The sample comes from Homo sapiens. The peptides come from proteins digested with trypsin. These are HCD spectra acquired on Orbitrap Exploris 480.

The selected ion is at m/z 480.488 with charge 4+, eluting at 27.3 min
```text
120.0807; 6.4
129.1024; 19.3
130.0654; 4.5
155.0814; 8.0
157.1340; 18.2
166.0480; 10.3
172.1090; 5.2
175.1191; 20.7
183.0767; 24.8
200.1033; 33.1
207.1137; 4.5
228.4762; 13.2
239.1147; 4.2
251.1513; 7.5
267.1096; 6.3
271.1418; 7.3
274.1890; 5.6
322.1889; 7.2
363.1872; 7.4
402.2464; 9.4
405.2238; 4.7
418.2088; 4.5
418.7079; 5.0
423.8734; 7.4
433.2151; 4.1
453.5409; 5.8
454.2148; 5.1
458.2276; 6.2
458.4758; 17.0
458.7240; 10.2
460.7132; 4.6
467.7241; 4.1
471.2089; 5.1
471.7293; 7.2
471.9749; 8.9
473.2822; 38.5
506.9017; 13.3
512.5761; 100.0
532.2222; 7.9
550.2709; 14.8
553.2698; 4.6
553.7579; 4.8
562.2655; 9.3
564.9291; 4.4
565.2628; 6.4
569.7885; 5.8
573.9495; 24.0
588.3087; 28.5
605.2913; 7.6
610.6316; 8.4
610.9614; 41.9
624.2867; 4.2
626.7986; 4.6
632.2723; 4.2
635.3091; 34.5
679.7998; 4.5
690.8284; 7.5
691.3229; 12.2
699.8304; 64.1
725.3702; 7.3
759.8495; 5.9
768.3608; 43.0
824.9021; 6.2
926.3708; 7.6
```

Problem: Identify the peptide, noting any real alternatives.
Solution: AQALHEMREQHDAQVR
Match confidence: 0.99

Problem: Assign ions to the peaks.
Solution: a2 = 172.11, y1 = 175.12, b2-NH3 = 183.08, b2 = 200.10, int(HE-CO) = 239.11, int(LH) = 251.15, int(HE) = 267.11, b3 = 271.14, y2 = 274.19, int(ALH) = 322.19, y6^2 = 363.19, y3 = 402.25, y7-H2O^2 = 418.21, y7-NH3^2 = 418.71, y10^3 = 423.87, y4 = 473.28, y12^3 = 512.58, y13^3 = 550.27, y9^2 = 569.79, y14^3 = 573.95, y5 = 588.31, y10-NH3^2 = 626.80, y10^2 = 635.31, y11-H2O^2 = 690.83, y11-NH3^2 = 691.32, y11^2 = 699.83, y6 = 725.37, y12-NH3^2 = 759.85, y12^2 = 768.36, y13^2 = 824.90

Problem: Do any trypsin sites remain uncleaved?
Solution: The missed-cleavage count is 1, with no cut after R8.

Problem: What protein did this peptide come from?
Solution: Lamin-B1 (LMNB1, P20700), residues 243 to 258.

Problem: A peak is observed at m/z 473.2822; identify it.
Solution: That's y4 at m/z 473.2822, in other words the last 4 residues (AQVR), charge 1+.

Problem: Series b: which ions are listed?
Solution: b2 and b3.